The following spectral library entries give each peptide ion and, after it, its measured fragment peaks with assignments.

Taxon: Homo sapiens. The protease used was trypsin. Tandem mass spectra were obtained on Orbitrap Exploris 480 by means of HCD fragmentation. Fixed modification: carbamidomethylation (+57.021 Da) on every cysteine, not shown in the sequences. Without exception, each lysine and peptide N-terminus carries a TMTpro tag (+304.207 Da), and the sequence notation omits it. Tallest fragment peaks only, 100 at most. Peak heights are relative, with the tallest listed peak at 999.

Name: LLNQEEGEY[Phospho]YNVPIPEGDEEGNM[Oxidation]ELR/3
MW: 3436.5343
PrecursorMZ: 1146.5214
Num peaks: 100
109.9874 152
111.0440 174
111.7953 159
112.5906 147
112.8489 156
114.1276 322
116.0363 144
120.5031 157
136.0754 357 Y immonium
140.8405 163
141.8469 156
142.0861 195
147.1014 173
150.1042 144
151.0020 164
151.7359 157
155.0884 150
157.8722 143
175.1187 310 y1
180.3042 166
183.1489 620
187.0710 166
188.1270 160
199.1075 429
216.0418 297 Y(ph) immonium
226.2822 372
227.1023 276
261.6798 148
278.8854 158
289.1397 168
295.8580 147
303.7182 148
313.8305 144
314.1153 156
326.1284 163
359.2034 200
373.0793 213
374.8278 146
387.2452 173
390.3028 324 a1
396.1931 151
418.2982 224 b1
430.1008 407 internal GEY[Phospho]
455.9826 146
516.2884 192
527.7723 189
531.3821 381 b2
552.7405 157
593.3004 181
609.3199 287
645.4246 435 b3
655.7847 187
657.2349 190 internal PEGDEE
671.3455 222 y6-64
687.7860 219
696.2888 820 y12^2
696.4152 176
705.9459 166
724.6954 184
773.4830 465 b4
801.3923 157
811.2738 224
828.6285 206
834.8374 195
875.1109 184
902.5256 461 b5
904.4452 163
909.9150 199
918.9205 179
929.4306 431 y8-64
940.2662 160
960.4384 211
1031.5690 999 b6
1043.3661 217
1088.5872 169 b7
1089.5922 185 b7 13C
1101.4799 360 y10-64
1120.2026 182
1132.2769 158
1141.8853 160
1165.4785 440 y10
1217.6309 289 b8
1318.5814 174
1327.5715 756 y12-64
1391.5742 928 y12
1398.9528 177
1460.6625 427 b9
1537.7139 672 y14-64
1601.7084 451 y14
1602.7145 743 y14 13C
1688.1707 187
1713.5601 166
1727.2092 173
1737.7727 262 b11
1818.8273 173 b12-18
1837.8425 205
2092.9707 188
2141.9377 184
2594.1282 191
2733.9895 216
Conf.: high

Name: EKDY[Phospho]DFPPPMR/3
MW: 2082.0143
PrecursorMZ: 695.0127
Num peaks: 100
100.2237 76
103.1615 80
104.6563 69
110.0712 147
111.3957 74
112.0757 69
114.1276 394
114.8756 70
114.9566 72
118.4094 72
120.0807 246 F immonium
120.6919 67
136.0616 99
139.9362 65
140.1069 149
150.9659 66
152.6011 77
168.3140 77
175.1188 555 y1
175.1561 76
179.1981 70
181.3022 69
193.1216 73
196.9071 82
217.1334 82
226.2820 156
230.1702 77
231.5145 78
233.1800 124
254.1633 67
294.6798 68
315.1810 71
321.1476 72
323.2253 76
344.1640 67
360.6947 71
377.0766 197
388.2875 113
403.2121 105 y3
417.0744 81
420.0952 101
434.2573 119 b1
435.2355 76
440.2325 152
483.2389 100 y4-17
491.2964 188 b3^2
500.2652 202 y4
522.5342 70
575.1561 77
580.2908 181 y5-17
597.3173 540 y5
605.7802 89
606.2501 108
630.3429 129
631.2262 71
652.7452 75
662.3535 129 p-98^3
668.3558 518
670.3254 589 b5^2
729.8632 83
743.8587 491 b6^2
744.3856 999 y6
752.4028 108
787.2643 82
788.8672 113
809.8383 99
825.3885 89 y10^2
841.1221 78
876.9377 101
880.4011 94
887.4510 93
912.4590 96
912.9554 135
914.9654 80
921.4636 217
930.1241 72
943.9337 100
952.9370 241
954.4379 112
960.9501 161
961.4470 653
963.4507 237
977.4485 77
1052.1586 77
1102.4434 269 y8
1171.8369 76
1178.5048 80
1181.2997 79
1201.2385 79
1217.4658 96 y9
1328.6224 90
1419.6650 80
1494.5834 72
1553.6814 89
1662.7711 118
1680.7799 161
1750.7501 85
1760.7502 255
1762.7494 77
1874.4429 89
Conf.: high

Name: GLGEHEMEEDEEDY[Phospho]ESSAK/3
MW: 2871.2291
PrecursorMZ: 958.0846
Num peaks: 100
101.1587 159
107.0796 156
110.0710 893 H immonium
111.5698 160
112.0503 365
114.1275 618
120.5601 139
136.0470 180
136.0615 511
142.0860 208
143.2453 156
147.1013 200
152.0564 156
159.0648 178
168.7627 142
177.5607 150
183.0647 156
207.0756 141
212.4737 190
222.3842 144
226.2807 236
226.2842 306
279.3147 163
293.8276 146
305.2139 261 whole tag
307.0320 223
321.7493 151
331.0688 183
357.5150 143
385.7270 170
388.2863 157
399.7242 796 b5^2
429.5245 163
430.2429 226
443.5315 166
450.2486 373
451.3188 725 y1
464.2458 953 b6^2
468.5542 170
471.2104 155
479.2359 148
495.9695 151
502.0250 153
522.3563 475 y2
529.7662 479 b7^2
532.3400 221 b3
567.4973 148
580.2899 346
585.2819 168 b8-18^2
594.2877 566 b8^2
609.2853 176
609.3884 543 y3
613.2038 168
649.0812 160
658.5984 157
658.8092 235 b9^2
659.3111 330 b9^2 13C
661.3839 394 b4
691.2585 153
696.4199 650 y4
716.3212 999 b10^2
721.0032 163
767.3488 191
770.4471 180 a5
780.8431 219 b11^2
781.3452 458
798.4419 323 b5
825.4620 370 y5
836.8629 154
845.8662 216
896.8893 165
899.4899 190 a6
902.8779 661 b13^2
927.4846 170 b6
928.4865 308
940.4049 164
1024.8994 185
1028.8389 145
1058.5227 233 b7
1068.4926 177 y6
1080.4102 276
1184.5273 213
1213.5338 172
1243.6548 167
1253.5339 200
1310.7422 174
1324.4894 165
1327.0323 162
1356.0537 172
1421.3331 158
1451.6586 156
1560.6782 212 b11
1588.4320 175
1655.7504 175
1852.6024 180
1911.0262 161
1924.8696 198
2270.9211 163
2402.7024 165
2711.4287 188
Conf.: high

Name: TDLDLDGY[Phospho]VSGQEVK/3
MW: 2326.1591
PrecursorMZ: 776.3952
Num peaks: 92
101.0707 121 Q immonium
109.8616 63
110.0712 101
110.0962 73
114.0819 63
114.1275 476
123.2254 78
135.7288 64
136.0755 164 Y immonium
139.7092 69
140.1067 65
142.0860 166
144.1017 80
145.0605 120
150.8965 75
151.9322 71
152.0049 68
152.0499 64
162.3944 78
216.0416 665 Y(ph) immonium
219.0568 78
220.9779 63
222.3782 63
226.2813 79
230.1699 172
233.1428 68
241.6310 79
246.6311 63
250.1507 176
259.7728 77
273.1800 72
280.9362 66
283.4430 66
296.2163 68
301.0581 268
305.2142 221 whole tag
323.2245 123
324.3444 68
326.5598 66
344.2702 67
354.6953 76
371.0993 74
392.2241 66
395.7440 105
408.7424 87
416.0847 75 internal DGY[Phospho]
418.1073 76
438.1419 88
451.3192 999 y1
491.2777 110
521.2882 251 b2
550.3876 414 y2
567.3608 174
569.2899 71
609.6038 82
615.1810 83
616.2916 128
626.0858 82
634.3718 209 b3
648.2894 110
661.4198 93 y3-18
679.4299 267 y3
685.6408 87
690.0974 81
693.7343 80
725.4620 125
749.3988 388 b4
760.7582 73
796.4994 129
800.0491 78
833.3502 83
863.4868 110
864.5096 134 y5
870.7716 69
875.3420 73
879.9487 86
887.4579 82
910.4874 79
951.5420 137 y6
977.5101 264 b6
1034.5305 216 b7
1148.5111 78
1200.8694 73
1277.5619 95 b8
1318.1429 80
1446.6604 75
1450.1287 69
1662.9272 84
1806.0529 82
1855.9496 85
2106.8291 79
2300.2388 83
Conf.: high